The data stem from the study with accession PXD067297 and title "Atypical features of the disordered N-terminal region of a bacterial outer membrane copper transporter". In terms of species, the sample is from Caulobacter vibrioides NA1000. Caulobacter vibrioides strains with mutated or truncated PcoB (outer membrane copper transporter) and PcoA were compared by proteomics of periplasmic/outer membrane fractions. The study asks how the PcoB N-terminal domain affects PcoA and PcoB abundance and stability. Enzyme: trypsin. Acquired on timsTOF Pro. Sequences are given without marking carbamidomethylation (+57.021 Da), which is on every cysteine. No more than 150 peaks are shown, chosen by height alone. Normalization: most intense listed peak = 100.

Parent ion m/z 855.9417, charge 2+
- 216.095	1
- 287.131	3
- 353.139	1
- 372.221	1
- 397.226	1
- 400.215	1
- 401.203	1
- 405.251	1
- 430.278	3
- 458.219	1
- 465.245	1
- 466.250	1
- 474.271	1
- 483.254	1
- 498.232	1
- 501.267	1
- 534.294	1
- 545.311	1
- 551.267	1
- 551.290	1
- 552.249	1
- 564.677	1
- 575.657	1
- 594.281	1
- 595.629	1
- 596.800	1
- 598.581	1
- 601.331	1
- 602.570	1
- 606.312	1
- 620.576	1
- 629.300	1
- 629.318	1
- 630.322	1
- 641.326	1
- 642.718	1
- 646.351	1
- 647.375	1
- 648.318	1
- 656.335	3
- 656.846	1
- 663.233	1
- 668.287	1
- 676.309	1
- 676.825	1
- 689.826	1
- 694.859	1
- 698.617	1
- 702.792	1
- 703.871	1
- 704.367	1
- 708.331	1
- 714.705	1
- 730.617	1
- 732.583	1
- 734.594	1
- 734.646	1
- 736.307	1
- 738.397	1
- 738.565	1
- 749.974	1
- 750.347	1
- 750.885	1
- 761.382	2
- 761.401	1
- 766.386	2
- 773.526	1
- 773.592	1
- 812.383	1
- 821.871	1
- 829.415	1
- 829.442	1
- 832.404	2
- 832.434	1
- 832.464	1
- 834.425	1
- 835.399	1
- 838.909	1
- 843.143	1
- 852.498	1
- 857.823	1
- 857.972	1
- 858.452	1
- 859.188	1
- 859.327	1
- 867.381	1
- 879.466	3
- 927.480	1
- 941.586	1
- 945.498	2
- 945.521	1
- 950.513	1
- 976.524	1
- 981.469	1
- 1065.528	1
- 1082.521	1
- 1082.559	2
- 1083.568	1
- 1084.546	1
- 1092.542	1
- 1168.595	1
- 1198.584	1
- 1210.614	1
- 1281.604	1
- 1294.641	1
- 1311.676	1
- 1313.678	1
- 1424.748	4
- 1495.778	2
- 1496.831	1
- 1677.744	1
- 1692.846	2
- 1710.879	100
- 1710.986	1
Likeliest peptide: SQAITQHLADTDALAR
Confidence in the match: 99%
Modified residues: none; Error: -0.5 ppm; Explained intensity: 81%; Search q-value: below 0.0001; From protein: Outer membrane protein (CCNA_01956, A0A0H3C8M2); Position in protein: 191-206; Organism: Caulobacter vibrioides; Neutral mass: 1709.869 Da; Cleavage: one end was not made by the enzyme; Stretches of unproven order: S1-Q2, L14-R16
Identified fragments: 430.278 (y4), 545.311 (y5), 646.351 (y6), 761.382 (y7), 832.404 (y8), 945.498 (y9), 1082.559 (y10), 1210.614 (y11), 1311.676 (y12), 656.335 (y12^2), 1424.748 (y13), 1495.778 (y14), 216.095 (b2), 287.131 (b3), 400.215 (b4), 501.267 (b5), 629.318 (b6), 766.386 (b7), 879.466 (b8), 950.513 (b9), 1065.528 (b10), 1281.604 (b12), 676.825 (b13^2), 927.480 (y9-H2O), 596.800 (y11-H2O^2), 1294.641 (y12-NH3), 703.871 (y13-H2O^2), 483.254 (b5-H2O), 372.221 (a4), 601.331 (a6), 1710.879 (precursor), 401.203 (int(LADT)), 630.322 (b6 M+1), 704.367 (y13-H2O^2 M+1), 1083.568 (y10 M+1)